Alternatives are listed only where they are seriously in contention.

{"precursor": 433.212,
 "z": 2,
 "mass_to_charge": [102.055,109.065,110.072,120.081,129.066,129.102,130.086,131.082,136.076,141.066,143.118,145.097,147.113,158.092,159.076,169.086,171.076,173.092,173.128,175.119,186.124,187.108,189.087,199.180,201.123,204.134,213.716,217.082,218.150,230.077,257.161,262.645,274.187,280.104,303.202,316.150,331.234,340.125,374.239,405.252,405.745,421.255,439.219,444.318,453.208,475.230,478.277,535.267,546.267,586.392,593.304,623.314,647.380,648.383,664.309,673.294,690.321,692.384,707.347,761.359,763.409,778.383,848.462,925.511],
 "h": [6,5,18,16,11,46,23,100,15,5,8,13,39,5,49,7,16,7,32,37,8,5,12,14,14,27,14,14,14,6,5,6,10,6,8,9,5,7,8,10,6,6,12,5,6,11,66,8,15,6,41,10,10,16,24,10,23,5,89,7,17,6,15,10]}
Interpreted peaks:
ion	m/z
y1 +R	175.119
y2 +V	274.187
y3 +F	421.255
y4 +G	478.277
y5 +D	593.304
y6 +N	707.347
y7 +A	778.383
b2 +SA	159.076
y1-17	158.092
y2-17	257.161
y6-17	690.321
y7-17	761.359
b2-18	141.066
b7-18	673.294
a2	131.082
internal-ND	230.077
imm F	120.081
Rank 1: SANDGFVR
Estimated confidence: 0.99
Could also be: none close
Modifications: none
Monoisotopic mass: 864.4090 Da
Share of listed intensity explained: 44%
Backbone bonds with an ion: 7 of 7
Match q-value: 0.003
Protein: Heterogeneous nuclear ribonucleoprotein F (HNRNPF, P52597)
Residues: 107-114
Organism: Homo sapiens
Termini: one end was not made by the enzyme
Residues whose order the peaks leave open: none

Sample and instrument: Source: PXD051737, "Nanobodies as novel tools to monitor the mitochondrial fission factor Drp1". The sample comes from Homo sapiens. Experimental condition: strain: U2OS; material: cell lysate pull-down (bound fraction); extract: nanotrap immunoprecipitation. Digestion of the proteins employed trypsin. The data come from Q Exactive HF. Processing: isotope clusters collapsed and converted to charge 1; other peaks left as measured.